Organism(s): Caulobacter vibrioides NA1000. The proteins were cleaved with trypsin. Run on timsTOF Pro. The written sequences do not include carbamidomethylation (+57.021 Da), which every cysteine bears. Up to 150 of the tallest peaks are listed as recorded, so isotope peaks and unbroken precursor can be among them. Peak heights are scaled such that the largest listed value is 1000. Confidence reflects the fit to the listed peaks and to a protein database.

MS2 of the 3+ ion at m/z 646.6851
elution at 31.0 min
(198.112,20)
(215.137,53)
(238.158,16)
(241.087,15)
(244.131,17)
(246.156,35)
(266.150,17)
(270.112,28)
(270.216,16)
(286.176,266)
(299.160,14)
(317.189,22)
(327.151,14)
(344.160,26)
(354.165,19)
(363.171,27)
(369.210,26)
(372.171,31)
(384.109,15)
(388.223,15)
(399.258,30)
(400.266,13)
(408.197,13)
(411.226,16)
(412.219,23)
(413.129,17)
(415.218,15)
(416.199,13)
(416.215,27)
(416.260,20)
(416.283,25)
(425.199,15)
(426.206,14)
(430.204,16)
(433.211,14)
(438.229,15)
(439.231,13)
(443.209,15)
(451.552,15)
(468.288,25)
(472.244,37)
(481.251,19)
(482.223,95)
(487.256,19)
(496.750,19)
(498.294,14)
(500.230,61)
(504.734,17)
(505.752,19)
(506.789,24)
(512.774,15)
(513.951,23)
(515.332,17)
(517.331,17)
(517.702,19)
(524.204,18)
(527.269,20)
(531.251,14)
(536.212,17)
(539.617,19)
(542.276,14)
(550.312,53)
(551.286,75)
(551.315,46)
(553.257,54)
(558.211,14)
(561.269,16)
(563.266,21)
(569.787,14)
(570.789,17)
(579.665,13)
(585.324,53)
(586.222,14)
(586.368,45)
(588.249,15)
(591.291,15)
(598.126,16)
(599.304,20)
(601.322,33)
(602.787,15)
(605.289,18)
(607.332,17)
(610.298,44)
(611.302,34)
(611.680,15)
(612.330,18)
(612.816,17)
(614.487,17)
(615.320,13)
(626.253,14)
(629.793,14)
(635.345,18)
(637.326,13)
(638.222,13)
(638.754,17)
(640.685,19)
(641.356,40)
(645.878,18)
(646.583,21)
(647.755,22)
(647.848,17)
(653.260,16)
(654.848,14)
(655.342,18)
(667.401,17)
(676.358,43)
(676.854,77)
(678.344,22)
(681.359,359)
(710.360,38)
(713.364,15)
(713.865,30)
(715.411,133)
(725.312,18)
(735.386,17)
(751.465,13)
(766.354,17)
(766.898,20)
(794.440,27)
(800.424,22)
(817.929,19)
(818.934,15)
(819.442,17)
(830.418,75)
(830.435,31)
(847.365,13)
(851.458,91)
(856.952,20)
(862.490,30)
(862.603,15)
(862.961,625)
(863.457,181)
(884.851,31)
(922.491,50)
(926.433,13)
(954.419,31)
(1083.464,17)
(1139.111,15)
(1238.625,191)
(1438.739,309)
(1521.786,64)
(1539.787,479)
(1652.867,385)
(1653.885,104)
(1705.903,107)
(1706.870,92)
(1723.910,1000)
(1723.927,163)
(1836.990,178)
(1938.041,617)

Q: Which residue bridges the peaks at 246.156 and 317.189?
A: The separation is 71.033, consistent with alanine (A) at residue mass 71.037.

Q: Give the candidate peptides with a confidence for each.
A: TLALTSLHRDDEAVVAAR
Estimated confidence: very strong

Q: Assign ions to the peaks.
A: 1723.910 is y16, 1938.041 is parent, 1539.787 is y14, 1652.867 is y15, 1438.739 is y13, 286.176 is b3, 1238.625 is y11, 1836.990 is y17, 715.411 is y7, 1705.903 is y16-H2O, 1706.870 is y16-NH3, 551.286 is y10^2, 1521.786 is y14-H2O, 215.137 is b2, 586.368 is y6, 676.358 is y12^2, 246.156 is y2, 830.435 is y8, 399.258 is b4, 317.189 is y3, 416.260 is y4, 817.929 is y15-H2O^2, 640.685 is parent-H2O^3, 515.332 is y5, 542.276 is y10-H2O^2, 439.231 is internal TSLH

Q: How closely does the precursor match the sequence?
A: The error is +0.2 ppm relative to the theoretical m/z of 646.6850.

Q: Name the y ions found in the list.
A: y2, y3, y4, y5, y6, y7, y8, y10, y11, y12, y13, y14, y15, y16 and y17.

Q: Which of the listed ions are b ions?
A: b2, b3 and b4.

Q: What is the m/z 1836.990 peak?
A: The peak at m/z 1836.990 is assigned to y17, which represents the last 17 residues (LALTSLHRDDEAVVAAR), charge 1+.